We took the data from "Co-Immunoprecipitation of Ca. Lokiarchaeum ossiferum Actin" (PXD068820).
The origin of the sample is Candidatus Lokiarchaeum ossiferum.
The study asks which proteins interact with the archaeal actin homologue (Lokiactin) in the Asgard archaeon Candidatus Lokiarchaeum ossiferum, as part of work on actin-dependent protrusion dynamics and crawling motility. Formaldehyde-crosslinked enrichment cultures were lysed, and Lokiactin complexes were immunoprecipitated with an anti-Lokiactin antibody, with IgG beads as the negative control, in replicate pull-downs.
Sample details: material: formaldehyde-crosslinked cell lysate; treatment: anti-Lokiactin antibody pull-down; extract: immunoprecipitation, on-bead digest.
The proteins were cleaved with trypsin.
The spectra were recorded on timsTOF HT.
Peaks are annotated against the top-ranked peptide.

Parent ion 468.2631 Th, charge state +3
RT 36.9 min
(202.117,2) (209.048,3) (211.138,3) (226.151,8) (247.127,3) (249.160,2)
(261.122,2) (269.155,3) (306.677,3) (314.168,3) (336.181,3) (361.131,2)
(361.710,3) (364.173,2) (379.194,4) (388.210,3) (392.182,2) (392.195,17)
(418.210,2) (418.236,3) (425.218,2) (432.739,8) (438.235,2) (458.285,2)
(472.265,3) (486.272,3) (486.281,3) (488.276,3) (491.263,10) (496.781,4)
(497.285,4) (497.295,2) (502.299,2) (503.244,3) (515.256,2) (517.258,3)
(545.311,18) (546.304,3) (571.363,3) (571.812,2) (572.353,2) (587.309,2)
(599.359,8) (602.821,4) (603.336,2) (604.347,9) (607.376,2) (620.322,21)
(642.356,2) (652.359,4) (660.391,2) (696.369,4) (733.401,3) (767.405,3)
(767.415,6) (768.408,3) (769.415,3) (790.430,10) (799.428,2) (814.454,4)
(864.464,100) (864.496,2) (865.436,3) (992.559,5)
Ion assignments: y2-NH3 = 261.122 | b3 = 314.168 | y4 = 392.195 | y8++ = 432.739 | internal DPKP = 438.235 | internal PKPY = 486.272 | y9-NH3++ = 488.276 | y5 = 491.263 | y9++ = 496.781 | y9++ isotope = 497.285 | b9-H2O++ = 497.295 | internal KPYL = 502.299 | y10++ = 545.311 | y11++ = 602.821 | y6 = 604.347 | b12-NH3++ = 620.322 | y12++ = 652.359 | y7 = 767.415 | b7 = 799.428 | y8 = 864.464 | y9 = 992.559
Proposed sequence: VVDPKPYLVGGMK [0.99]
Modified residues: none
Elemental formula: C65H107N15O17S
Calculated monoisotopic mass: 1401.7690 Da
Precursor mass error: -1.1 ppm
Bond coverage: 9 of 12
Protein match: GTPase (NEF87_004676, A0ABY6I0P9)
Residues: 353-365